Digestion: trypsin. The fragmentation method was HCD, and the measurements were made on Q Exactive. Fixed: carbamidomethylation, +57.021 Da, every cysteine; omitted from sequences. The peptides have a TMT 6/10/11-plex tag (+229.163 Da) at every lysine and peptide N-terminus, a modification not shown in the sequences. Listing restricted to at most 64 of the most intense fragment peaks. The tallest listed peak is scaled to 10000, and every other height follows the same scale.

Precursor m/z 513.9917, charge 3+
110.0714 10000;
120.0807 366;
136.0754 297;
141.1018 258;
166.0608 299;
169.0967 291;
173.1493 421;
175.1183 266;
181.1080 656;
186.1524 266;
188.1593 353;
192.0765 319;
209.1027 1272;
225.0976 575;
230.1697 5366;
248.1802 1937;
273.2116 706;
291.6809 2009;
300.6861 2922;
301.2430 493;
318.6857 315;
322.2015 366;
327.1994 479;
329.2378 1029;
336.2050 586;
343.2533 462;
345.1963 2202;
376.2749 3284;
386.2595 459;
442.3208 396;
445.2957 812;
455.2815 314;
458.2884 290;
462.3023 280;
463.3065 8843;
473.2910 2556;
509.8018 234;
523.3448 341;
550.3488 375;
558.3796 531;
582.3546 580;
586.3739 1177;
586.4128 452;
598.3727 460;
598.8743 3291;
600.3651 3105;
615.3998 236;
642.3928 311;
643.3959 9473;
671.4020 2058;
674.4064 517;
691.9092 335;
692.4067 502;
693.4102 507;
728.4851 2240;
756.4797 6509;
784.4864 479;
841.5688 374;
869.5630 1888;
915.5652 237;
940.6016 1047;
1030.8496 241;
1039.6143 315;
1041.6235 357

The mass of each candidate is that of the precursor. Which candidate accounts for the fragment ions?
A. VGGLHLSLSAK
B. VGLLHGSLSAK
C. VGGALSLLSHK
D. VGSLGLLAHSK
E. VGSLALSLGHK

VGSLGLLAHSK, labeled D. Matching b and y ions: 3 for A, 4 for B, 6 for C, 15 for D and 5 for E.

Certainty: 99%
Identified fragments:
| m/z | ion |
|---|---|
| 376.2749 | y1 |
| 463.3065 | y2 |
| 600.3651 | y3 |
| 300.6861 | y3^2 |
| 671.4020 | y4 |
| 336.2050 | y4^2 |
| 784.4864 | y5 |
| 329.2378 | b1 |
| 386.2595 | b2 |
| 473.2910 | b3 |
| 586.3739 | b4 |
| 643.3959 | b5 |
| 756.4797 | b6 |
| 869.5630 | b7 |
| 940.6016 | b8 |
| 582.3546 | y3-H2O |
| 291.6809 | y3-H2O^2 |
| 327.1994 | y4-H2O^2 |
| 455.2815 | b3-H2O |
| 301.2430 | a1 |
| 445.2957 | a3 |
| 558.3796 | a4 |
| 615.3998 | a5 |
| 728.4851 | a6 |
| 841.5688 | a7 |
| 181.1080 | AH-CO internal |
| 209.1027 | AH internal |
| 225.0976 | HS internal |
| 110.0714 | H immonium |
| 230.1697 | cleaved tag |